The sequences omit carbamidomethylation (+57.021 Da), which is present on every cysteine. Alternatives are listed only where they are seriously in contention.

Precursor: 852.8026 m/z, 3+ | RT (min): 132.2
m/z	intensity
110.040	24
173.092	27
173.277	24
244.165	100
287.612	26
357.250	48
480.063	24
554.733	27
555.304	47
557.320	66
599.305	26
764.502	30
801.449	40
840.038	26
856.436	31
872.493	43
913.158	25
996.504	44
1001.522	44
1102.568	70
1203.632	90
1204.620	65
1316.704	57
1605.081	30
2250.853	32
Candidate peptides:
  TALQNAASVASLLITTEAMIAELPK (confidence 99%)
Molecular formula: C112H194N28O37S
Calculated mass: 2555.3880 Da
Precursor mass error: -0.8 ppm
Cleavages seen: 12 of 24
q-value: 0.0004
Observed mass: 2555.386 Da
Fragment assignments: 244.165 = y2 | 357.250 = y3 | 557.320 = y5 | 801.449 = y7 | 872.493 = y8 | 1001.522 = y9 | 1102.568 = y10 | 1203.632 = y11 | 1316.704 = y12 | 173.092 = b2 | 599.305 = b6 | 856.436 = b9 | 996.504 = b11-H2O

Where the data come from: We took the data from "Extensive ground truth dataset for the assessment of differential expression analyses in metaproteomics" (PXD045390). The peptides come from proteins digested with trypsin. Note that the data were acquired on Orbitrap Exploris 480 with HCD fragmentation.